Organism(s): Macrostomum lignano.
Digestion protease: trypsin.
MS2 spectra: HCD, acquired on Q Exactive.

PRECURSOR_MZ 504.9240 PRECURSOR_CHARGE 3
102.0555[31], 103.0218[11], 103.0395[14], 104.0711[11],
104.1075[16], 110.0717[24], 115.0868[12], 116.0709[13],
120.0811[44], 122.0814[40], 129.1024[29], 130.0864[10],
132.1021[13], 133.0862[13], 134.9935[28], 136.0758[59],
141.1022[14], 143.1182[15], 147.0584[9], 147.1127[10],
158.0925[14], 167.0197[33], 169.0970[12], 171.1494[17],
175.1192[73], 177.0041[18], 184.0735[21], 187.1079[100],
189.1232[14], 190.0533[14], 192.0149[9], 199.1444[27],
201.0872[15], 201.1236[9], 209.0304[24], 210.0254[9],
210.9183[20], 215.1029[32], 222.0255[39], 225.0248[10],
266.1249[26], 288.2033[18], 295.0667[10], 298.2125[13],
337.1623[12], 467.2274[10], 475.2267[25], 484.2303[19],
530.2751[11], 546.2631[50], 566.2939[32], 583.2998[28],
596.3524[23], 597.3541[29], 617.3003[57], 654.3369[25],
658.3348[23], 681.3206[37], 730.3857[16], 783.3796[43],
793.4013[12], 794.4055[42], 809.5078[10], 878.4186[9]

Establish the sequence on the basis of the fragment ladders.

Precursor (3+) at m/z 504.9240: neutral mass 1511.750 Da.

From a start of water plus a proton (19.018), the y ions read from the C-terminal end:
y1 175.1192: +156.1014 = R
y ion 475.2267: +300.1075 = tentatively H + Y, or N + W, order unknown
y ion 546.2631: +71.0364 = A
y ion 617.3003: +71.0372 = A
y ion 730.3857: +113.0854 = L/I
Subtract the last y ion from the whole peptide (MH+): 782.37 = unidentified residues

For the b series, read from the N-terminus and start from a proton (1.007):
b2 266.1249: +265.1176 = tentatively H + Q, order unknown
b3 337.1623: +71.0374 = A
b4 484.2303: +147.0680 = F
b5 583.2998: +99.0695 = V
b6 654.3369: +71.0371 = A
b7 783.3796: +129.0427 = E

The steps fix (265.1176 Da)AFVAELAA(300.1075 Da)R, where a mass stands for residues that they leave open. Leu and Ile weigh the same, so both are written L.

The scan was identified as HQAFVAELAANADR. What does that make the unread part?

265.1176: HQ, 265.117 by calculation
300.1075: NAD, 300.107 by calculation
The whole peptide comes to 1511.748 Da, against 1511.750 measured.

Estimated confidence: confident
Labelled peaks: 175.1192 -> y1 | 475.2267 -> y4 | 546.2631 -> y5 | 617.3003 -> y6 | 730.3857 -> y7 | 266.1249 -> b2 | 337.1623 -> b3 | 484.2303 -> b4 | 583.2998 -> b5 | 654.3369 -> b6 | 783.3796 -> b7 | 158.0925 -> y1-17 | 102.0555 -> imm E | 110.0717 -> imm H | 120.0811 -> imm F